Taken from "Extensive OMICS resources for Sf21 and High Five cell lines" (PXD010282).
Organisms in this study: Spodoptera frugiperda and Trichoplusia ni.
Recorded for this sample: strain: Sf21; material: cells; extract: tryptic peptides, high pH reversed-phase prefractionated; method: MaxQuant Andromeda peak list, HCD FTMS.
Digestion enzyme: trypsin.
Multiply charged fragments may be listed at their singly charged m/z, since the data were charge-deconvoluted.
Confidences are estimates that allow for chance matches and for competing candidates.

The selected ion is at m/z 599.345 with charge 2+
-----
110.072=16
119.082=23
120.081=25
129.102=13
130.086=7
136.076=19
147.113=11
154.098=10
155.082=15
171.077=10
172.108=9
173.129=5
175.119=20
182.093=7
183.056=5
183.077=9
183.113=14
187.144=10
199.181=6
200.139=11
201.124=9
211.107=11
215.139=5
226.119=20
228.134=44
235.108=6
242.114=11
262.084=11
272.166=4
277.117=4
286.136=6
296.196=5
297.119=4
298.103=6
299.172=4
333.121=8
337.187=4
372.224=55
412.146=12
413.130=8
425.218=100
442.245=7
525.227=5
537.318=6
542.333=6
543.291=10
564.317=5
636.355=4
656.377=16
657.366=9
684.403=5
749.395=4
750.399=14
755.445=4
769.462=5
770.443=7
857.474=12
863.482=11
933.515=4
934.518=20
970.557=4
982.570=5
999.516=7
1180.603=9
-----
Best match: LNISIDGLPQK
Confidence: 99%
Chemical formula: C53H92N14O17 | Monoisotopic mass: 1196.6765 Da | Matched intensity: 24% | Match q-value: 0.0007 | Measured neutral mass: 1196.675 Da | Residues the ladder does not order: L1-N2, I5-D6, G7-L8, P9-Q10
Labelled peaks:
y1-H2O: 129.102
y1-NH3: 130.086
y1: 147.113
a2: 200.139
b2-NH3: 211.107
b2: 228.134
y3: 372.224
y5: 542.333
y7: 770.443
y8: 857.474
y9: 970.557